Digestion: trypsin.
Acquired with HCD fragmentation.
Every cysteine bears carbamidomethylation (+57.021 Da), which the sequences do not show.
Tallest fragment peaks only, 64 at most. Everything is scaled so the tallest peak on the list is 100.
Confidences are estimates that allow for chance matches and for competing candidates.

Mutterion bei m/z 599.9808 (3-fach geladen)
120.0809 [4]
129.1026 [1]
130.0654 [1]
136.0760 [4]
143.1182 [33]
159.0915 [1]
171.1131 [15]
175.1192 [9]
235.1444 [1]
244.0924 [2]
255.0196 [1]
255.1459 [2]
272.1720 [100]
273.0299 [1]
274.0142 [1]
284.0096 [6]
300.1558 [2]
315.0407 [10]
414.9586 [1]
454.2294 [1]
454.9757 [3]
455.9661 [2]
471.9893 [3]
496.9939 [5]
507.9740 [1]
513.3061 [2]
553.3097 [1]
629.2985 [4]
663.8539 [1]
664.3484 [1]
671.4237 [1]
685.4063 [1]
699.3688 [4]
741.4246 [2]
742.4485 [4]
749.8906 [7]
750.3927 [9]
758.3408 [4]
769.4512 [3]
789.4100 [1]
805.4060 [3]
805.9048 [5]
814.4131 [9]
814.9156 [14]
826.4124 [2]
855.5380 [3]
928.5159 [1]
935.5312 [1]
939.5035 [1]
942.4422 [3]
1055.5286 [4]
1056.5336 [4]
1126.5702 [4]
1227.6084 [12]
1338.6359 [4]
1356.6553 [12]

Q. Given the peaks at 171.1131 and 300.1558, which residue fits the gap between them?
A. Gap 129.0427: glutamate (E), residue mass 129.0426.

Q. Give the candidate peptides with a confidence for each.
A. GLETALRWLENQDPR
Est. probability: 0.99

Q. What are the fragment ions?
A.
175.1192  y1
272.1720  y2
629.2985  y5
758.3408  y6
663.8539  y10++
699.3688  y11++
749.8906  y12++
814.4131  y13++
171.1131  b2
300.1558  b3
741.4246  b7
255.1459  y2-NH3
805.4060  y13-H2O++
805.9048  y13-NH3++
454.2294  b5-H2O
143.1182  a2
244.0924  internal EN
159.0915  imm(W)
750.3927  y12++ iso1
814.9156  y13++ iso1

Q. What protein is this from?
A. Tigger transposable element-derived protein 5 (TIGD5, Q53EQ6), residues 594 to 608.

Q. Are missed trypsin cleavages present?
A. The number of missed sites is 1: after R7.